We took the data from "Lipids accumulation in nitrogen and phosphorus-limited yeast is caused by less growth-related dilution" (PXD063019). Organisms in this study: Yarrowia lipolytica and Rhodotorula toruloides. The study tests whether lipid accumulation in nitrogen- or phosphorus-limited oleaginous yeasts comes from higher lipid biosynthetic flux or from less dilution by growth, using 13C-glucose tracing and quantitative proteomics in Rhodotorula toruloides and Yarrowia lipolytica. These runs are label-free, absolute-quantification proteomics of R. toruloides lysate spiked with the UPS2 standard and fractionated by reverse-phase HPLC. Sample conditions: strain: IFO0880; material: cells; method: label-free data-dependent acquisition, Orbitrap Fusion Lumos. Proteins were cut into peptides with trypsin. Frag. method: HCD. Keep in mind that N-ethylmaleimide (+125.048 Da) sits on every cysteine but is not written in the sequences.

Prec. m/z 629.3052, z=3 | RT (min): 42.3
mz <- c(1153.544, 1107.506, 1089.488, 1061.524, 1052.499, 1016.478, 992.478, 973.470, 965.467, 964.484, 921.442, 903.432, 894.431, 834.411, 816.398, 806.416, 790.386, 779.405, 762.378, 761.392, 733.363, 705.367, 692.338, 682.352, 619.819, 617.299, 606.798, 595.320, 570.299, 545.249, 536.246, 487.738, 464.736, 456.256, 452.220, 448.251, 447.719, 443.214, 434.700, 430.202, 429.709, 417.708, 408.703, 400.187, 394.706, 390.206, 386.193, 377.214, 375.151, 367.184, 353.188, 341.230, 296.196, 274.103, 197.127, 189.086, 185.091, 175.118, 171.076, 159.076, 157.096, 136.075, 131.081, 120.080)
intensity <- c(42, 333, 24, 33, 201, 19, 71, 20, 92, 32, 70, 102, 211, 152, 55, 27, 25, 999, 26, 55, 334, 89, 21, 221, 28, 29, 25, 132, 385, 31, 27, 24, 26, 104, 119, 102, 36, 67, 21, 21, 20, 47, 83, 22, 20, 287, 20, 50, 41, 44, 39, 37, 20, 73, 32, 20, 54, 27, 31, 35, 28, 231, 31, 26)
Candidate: RAIDNYTSADPSFATTR
ID confidence: almost certain
PTMs: none | Formula: C80H124N24O29 | Theoretical neutral mass: 1884.8966 Da | Explained intensity: 91% | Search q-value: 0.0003 | Neutral mass: 1884.894 Da | Residues whose order the peaks leave open: R1-I3
Interpreted peaks: y1 175.12, y3 377.21, y4 448.25, y5 595.32, y6 682.35, y7 779.41, y7 2+ 390.21, y8 894.43, y8 2+ 447.72, y9 965.47, y10 1052.50, y11 1153.54, b3 341.23, b4 456.26, b5 570.30, b6 733.36, b6 2+ 367.18, b7 834.41, b7 2+ 417.71, b8 921.44, b9 992.48, b10 1107.51, y7-H2O 761.39, y7-NH3 762.38, b7-H2O 816.40, b7-H2O 2+ 408.70, b8-H2O 903.43, b8-H2O 2+ 452.22, b9-H2O 2+ 487.74, b10-H2O 1089.49, b10-H2O 2+ 545.25, a6 705.37, a7 806.42, a9 964.48, int SA-CO 131.08, int PS-CO 157.10, int SA 159.08, int TS-H2O 171.08, int PS 185.09, int TS 189.09, int SAD 274.10, int TSAD 375.15, imm F 120.08, imm Y 136.08